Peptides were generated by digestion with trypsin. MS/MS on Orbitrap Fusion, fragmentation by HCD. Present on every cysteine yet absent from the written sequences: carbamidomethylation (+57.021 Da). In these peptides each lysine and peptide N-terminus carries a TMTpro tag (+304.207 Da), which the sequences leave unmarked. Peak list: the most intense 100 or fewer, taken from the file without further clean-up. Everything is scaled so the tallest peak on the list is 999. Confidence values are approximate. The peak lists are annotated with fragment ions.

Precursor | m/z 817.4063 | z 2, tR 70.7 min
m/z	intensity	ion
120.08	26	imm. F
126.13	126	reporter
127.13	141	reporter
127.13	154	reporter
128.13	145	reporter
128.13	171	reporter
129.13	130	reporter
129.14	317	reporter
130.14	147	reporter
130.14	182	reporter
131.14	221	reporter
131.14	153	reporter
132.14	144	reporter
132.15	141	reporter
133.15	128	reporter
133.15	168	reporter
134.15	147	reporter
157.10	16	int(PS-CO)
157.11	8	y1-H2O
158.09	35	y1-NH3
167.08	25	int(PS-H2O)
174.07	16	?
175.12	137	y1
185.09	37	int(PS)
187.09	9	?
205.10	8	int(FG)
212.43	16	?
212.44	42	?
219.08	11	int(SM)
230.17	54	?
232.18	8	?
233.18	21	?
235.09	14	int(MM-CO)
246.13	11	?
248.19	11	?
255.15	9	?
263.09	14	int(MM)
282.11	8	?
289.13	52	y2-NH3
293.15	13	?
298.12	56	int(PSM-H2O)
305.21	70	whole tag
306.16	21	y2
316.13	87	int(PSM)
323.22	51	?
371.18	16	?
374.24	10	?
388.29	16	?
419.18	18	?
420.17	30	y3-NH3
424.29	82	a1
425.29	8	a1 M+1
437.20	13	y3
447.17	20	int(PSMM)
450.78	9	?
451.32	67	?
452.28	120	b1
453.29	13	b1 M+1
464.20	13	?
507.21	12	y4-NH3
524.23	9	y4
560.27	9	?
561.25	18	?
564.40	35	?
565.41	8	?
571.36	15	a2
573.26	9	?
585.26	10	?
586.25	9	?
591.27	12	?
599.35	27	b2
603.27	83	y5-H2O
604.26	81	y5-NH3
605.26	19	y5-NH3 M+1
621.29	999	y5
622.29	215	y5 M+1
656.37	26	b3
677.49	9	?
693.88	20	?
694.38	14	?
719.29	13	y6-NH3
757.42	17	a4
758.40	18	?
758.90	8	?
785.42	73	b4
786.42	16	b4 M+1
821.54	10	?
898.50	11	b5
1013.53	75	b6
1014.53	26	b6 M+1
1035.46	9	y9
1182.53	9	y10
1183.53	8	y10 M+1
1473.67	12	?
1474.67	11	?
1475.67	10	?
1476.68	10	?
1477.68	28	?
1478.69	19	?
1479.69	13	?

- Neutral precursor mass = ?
  Mass (neutral) 1632.798 Da, computed as (m/z − 1.00728) × 2.

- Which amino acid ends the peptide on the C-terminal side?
  Arginine, i.e. R.

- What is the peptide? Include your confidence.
  FFGEIDPSMMR [high, 99%]

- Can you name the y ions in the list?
  y1, y2, y3, y4, y5, y9 and y10.

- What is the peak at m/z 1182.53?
  Peak at m/z 1182.53, assigned y10: the last 10 residues (FGEIDPSMMR), charge 1+.